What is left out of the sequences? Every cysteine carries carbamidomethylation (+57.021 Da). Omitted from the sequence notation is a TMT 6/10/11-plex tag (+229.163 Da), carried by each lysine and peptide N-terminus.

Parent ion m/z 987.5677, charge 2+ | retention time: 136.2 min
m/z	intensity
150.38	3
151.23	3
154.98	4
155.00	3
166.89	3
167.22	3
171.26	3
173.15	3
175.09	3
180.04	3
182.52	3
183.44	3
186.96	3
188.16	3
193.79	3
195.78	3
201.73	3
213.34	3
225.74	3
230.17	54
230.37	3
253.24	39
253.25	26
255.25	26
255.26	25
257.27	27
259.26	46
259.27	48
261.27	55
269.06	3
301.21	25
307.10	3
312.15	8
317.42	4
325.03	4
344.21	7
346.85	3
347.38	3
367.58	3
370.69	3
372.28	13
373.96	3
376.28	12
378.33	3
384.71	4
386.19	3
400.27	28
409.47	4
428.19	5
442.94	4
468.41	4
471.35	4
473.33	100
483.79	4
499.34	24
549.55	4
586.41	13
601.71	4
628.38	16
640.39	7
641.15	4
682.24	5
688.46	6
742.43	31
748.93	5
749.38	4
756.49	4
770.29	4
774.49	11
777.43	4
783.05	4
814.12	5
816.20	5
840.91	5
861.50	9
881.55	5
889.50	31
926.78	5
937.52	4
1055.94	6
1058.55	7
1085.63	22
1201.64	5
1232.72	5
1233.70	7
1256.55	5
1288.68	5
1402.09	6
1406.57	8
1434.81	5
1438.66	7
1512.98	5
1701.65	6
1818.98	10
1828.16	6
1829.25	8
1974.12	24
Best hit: AVVENFPVDSTLPK, near certain, 99%
PTMs: only the fixed ones
Elemental formula: C85[13C]8H150N18[15N]2O26
Precursor error: -1.6 ppm
Share of listed intensity explained: 40%
Bonds covered: 10 of 13
Source protein: Protein-serine/threonine kinase (MGAL_10B065163, A0A8B6HSH8)
Residues: 216-229
Species: Mytilus galloprovincialis
Observed mass: 1973.121 Da
Residues the ladder does not order: P7-D9, S10-T11
Fragment ions:
| m/z | ion |
|---|---|
| 230.17 | whole tag |
| 301.21 | b1 |
| 312.15 | int PVD |
| 372.28 | a2 |
| 376.28 | y1 |
| 400.27 | b2 |
| 471.35 | a3 |
| 473.33 | y2 |
| 499.34 | b3 |
| 586.41 | y3 |
| 628.38 | b4 |
| 742.43 | b5 |
| 756.49 | y5-18 |
| 774.49 | y5 |
| 861.50 | a6 |
| 889.50 | b6 |
| 1974.12 | prec |

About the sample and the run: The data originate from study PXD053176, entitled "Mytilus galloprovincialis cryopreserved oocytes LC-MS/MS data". Sample source (organism): Mytilus galloprovincialis. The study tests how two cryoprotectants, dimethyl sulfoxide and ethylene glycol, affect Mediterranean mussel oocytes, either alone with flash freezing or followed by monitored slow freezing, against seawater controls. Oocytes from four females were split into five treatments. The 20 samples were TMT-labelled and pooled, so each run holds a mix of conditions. Sample details: material: oocytes; multiplexed conditions: seawater control, DMSO 1.5 M, ethylene glycol 1.5 M, each cryoprotectant with flash freezing or monitored slow freezing; fraction: 5. Protease: trypsin. Recorded on LTQ Orbitrap Elite.